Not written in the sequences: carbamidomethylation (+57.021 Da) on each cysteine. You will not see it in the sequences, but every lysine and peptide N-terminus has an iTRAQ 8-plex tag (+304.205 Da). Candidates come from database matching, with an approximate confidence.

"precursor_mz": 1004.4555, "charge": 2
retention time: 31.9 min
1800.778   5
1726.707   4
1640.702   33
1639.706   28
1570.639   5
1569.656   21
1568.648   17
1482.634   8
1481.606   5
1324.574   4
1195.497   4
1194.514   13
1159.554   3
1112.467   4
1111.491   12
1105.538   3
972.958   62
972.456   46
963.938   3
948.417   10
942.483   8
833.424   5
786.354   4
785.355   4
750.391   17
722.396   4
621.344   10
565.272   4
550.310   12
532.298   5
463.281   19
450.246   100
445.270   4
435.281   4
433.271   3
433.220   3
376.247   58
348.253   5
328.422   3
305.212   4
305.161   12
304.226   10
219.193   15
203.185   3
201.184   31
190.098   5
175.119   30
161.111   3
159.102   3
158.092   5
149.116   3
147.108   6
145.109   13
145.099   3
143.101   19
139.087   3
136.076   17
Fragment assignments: y1 175.12, y4 450.25, y5 565.27, y7 785.36, y8 948.42, y9 1111.49, b1 376.25, b2 463.28, b3 550.31, b4 621.34, b5 750.39, y1-NH3 158.09, y2-NH3 305.16, y4-NH3 433.22, y10-CH4SO 1194.51, b2-H2O 445.27, b3-H2O 532.30, b6-CH4SO 833.42, b8-CH4SO 1159.55, a1 348.25, a2 435.28, a5 722.40, p-CH4SO²⁺ 972.46, immonium Y 136.08, cleaved tag 305.21, y7+i 786.35, p-CH4SO²⁺+i 972.96
Proposed sequence: ASSAEM[Oxidation]YYGYDGAFR 0.99
Mods: oxidation on M6 | Monoisotopic mass: 2006.8987 Da | Share of listed intensity explained: 63% | Backbone bonds with an ion: 11 of 14 | Protein: Serotransferrin (B3VQI2) | Taxon: Ctenopharyngodon idella | Measured neutral mass: 2006.896 Da

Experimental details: The enzyme used for digestion was trypsin. Spectrometer: Q Exactive.